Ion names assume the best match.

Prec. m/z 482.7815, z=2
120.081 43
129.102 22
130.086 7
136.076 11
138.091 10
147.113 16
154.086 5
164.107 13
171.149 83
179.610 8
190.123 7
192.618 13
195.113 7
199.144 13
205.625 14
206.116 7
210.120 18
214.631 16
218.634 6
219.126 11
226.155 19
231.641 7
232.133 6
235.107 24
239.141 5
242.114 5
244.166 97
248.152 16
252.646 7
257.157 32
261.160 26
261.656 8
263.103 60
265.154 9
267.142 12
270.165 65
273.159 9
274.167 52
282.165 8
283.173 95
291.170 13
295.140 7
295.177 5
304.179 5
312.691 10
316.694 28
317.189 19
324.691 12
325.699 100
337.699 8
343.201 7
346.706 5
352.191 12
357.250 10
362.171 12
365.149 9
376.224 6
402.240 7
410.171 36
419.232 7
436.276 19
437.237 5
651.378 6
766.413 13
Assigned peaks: 147.113 is y1+; 244.166 is y2+; 357.250 is y3+; 766.413 is y6+; 199.144 is b2+; 129.102 is y1-H2O+; 130.086 is y1-NH3+; 226.155 is y2-H2O+; 171.149 is a2+; 362.171 is VDF internal; 410.171 is DFF internal; 120.081 is imm. F
Call: VVDFFLPK (90%)
Modifications: none
Molecular formula: C49H73N9O11
Precursor error: +5.7 ppm
Intensity explained: 30%
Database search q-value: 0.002
Observed mass: 963.548 Da
Order not shown by the fragments: D3-F5

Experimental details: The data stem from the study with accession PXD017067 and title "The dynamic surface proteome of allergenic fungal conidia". Digested with trypsin. Instrument: Q Exactive.